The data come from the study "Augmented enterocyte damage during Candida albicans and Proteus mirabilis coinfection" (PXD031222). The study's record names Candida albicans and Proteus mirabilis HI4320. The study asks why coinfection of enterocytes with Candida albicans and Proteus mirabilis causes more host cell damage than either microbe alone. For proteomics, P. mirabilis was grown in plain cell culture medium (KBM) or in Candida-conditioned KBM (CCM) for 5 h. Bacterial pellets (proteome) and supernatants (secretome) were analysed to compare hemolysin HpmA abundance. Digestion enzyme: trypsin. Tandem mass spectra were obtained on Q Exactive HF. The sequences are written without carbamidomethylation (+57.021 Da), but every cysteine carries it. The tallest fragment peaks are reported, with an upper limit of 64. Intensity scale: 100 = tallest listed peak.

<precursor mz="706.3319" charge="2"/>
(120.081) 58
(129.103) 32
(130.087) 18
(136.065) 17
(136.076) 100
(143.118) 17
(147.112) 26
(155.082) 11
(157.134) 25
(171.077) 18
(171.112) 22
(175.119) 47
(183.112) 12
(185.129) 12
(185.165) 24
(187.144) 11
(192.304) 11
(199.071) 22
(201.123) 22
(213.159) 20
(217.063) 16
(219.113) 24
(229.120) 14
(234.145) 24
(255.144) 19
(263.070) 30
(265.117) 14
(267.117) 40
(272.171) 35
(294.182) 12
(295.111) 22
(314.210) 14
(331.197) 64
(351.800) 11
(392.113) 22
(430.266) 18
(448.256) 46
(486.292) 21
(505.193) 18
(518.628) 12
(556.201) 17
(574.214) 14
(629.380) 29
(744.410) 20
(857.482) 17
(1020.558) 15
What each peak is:
ion	m/z
imm Y	136.08
y1	175.12
b2-CH4SO	199.07
y2-NH3	255.14
b2	263.07
y2	272.17
b3	392.11
y5	629.38
y6	744.41
y8	1020.56
Peptide: M(+15.99)DEYIDMLIPR (confident, 99%)
Modifications: oxidation on M1
Formula: C61H98N14O20S2
Theoretical neutral mass: 1410.6523 Da
Share of listed intensity explained: 31%
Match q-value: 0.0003
Neutral mass: 1410.649 Da
Residues whose order the peaks leave open: M1-D2, Y4-I5, M7-I9